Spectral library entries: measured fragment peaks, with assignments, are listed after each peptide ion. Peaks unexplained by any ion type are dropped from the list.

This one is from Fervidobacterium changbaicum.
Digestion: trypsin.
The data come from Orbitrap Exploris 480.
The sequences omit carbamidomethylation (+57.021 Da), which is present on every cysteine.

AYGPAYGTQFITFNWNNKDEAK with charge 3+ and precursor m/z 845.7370
120.081 43 Imm-F
127.086 34 int. GP-CO
129.102 19 y_1-H2O
130.086 10 y_1-NH3
136.075 100 Imm-Y
141.102 21 int. PA-CO
147.112 16 y_1
155.081 50 int. GP
159.092 9 Imm-W
169.097 25 int. PA
207.112 90 a_2
218.150 24 y_2
226.118 50 int. GPA
230.114 7 int. TQ
235.107 33 b_2
276.132 7 int. QF
292.130 13 b_3
318.143 9 int. YGP
329.183 11 y_3-H2O
361.186 17 a_4
389.181 12 b_4
434.201 11 int. GTQF
462.220 11 y_4
633.297 7 y_10²⁺
683.824 9 y_11²⁺
704.358 15 y_6
740.366 10 y_12²⁺
748.695 8 y_19³⁺
813.896 11 y_13²⁺
818.392 20 y_7
869.407 9 y_14-NH3²⁺
928.450 10 y_15²⁺
948.453 8 y_16-NH3²⁺
956.961 33 y_16²⁺
1004.463 21 y_8
1038.497 26 y_17²⁺
1074.025 11 y_18²⁺
1101.496 12 y_9-NH3
1118.520 28 y_9
1122.532 8 y_19²⁺
1151.052 12 y_20²⁺
1265.588 22 y_10
1349.615 8 y_11-NH3
1366.636 59 y_11
1479.718 17 y_12
1480.730 22 y_12 iso1
1626.780 12 y_13
ID confidence: 0.99